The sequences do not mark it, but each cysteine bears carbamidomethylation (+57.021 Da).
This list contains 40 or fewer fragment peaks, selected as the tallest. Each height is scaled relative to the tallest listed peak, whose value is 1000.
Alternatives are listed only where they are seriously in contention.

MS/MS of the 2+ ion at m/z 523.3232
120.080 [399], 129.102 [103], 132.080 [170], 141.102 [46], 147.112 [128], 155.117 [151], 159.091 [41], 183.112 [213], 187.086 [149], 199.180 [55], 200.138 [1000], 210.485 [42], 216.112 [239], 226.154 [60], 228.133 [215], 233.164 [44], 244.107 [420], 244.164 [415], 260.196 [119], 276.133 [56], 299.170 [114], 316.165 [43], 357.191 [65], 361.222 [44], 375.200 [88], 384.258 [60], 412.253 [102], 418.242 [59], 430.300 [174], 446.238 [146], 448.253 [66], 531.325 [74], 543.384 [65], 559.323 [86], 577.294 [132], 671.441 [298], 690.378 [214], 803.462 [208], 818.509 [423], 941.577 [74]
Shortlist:
1. NLFGAIGIIK (99%)
Modified residues: none
Formula: C50H84N12O12
Calculated monoisotopic mass: 1044.6332 Da
Protein: RNA-binding protein FUS-like isoform X1 (LOC116288841, A0A6P8H599)
Measured neutral mass: 1044.632 Da
Marked peaks: 147.112 [y1], 260.196 [y2], 430.300 [y4], 543.384 [y5], 671.441 [y7], 818.509 [y8], 228.133 [b2], 375.200 [b3], 129.102 [y1-H2O], 357.191 [b3-H2O], 200.138 [a2], 276.133 [FGA internal], 299.170 [GAIG internal], 120.080 [immonium F]

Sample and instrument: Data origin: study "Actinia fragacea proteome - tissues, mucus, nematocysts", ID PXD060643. Sample organism: Actinia fragacea. Enzyme: trypsin. Acquired on Q Exactive HF with HCD.